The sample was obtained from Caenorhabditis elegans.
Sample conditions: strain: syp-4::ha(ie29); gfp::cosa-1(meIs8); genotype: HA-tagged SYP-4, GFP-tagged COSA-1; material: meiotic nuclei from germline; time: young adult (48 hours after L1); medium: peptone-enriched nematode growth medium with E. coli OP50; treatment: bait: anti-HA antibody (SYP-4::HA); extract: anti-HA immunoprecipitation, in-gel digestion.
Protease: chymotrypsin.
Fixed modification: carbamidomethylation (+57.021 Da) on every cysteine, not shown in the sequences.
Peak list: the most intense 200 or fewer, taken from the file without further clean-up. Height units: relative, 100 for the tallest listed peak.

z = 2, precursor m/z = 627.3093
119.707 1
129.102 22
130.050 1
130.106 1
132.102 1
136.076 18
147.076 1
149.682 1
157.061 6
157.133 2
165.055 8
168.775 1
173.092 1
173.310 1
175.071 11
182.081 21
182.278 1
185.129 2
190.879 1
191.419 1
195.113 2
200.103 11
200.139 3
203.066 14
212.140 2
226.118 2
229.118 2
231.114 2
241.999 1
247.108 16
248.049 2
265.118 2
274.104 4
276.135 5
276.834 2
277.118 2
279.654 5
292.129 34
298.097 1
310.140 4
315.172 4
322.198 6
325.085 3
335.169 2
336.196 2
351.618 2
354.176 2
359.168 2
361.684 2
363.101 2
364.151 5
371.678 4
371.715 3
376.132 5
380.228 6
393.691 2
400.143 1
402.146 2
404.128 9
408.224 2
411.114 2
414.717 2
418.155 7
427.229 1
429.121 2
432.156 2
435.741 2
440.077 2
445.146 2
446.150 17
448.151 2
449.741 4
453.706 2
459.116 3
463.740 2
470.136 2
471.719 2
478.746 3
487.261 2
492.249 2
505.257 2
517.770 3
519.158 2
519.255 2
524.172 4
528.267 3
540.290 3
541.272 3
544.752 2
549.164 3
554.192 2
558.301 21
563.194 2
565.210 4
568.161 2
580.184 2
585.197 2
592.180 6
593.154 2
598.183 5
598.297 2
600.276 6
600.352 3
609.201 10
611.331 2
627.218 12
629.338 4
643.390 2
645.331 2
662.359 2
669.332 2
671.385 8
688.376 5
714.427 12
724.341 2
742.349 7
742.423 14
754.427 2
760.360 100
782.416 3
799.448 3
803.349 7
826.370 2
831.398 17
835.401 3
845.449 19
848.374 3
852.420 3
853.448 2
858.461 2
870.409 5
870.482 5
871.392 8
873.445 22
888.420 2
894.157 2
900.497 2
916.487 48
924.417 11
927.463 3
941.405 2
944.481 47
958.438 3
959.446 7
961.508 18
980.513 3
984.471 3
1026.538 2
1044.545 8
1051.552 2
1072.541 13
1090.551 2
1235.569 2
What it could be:
1. SDAKRSDIAQY (confident)
Modifications: none
Chemical formula: C52H84N16O20
Theoretical neutral mass: 1252.6048 Da
Explained intensity: 48%
Bonds covered: 9 of 10
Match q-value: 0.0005
Specificity: one end was not made by the enzyme
Peak identities: 136.076 [Y immonium]; 175.071 [a2]; 182.081 [y1]; 203.066 [b2]; 274.104 [b3]; 279.654 [b5²⁺]; 292.129 [y2-H2O]; 310.140 [y2]; 359.168 [int. RSD]; 364.151 [y3-NH3]; 371.678 [b7-H2O²⁺]; 463.740 [b9-H2O²⁺]; 487.261 [int. KRSD]; 517.770 [y9-NH3²⁺]; 540.290 [b5-H2O]; 541.272 [b5-NH3]; 558.301 [b5]; 645.331 [b6]; 742.349 [b7-H2O]; 760.360 [b7]; 835.401 [y7-NH3]; 845.449 [a8]; 852.420 [y7]; 873.445 [b8]; 916.487 [a9]; 927.463 [b9-NH3]; 944.481 [b9]; 980.513 [y8]; 1044.545 [a10]; 1051.552 [y9]; 1072.541 [b10]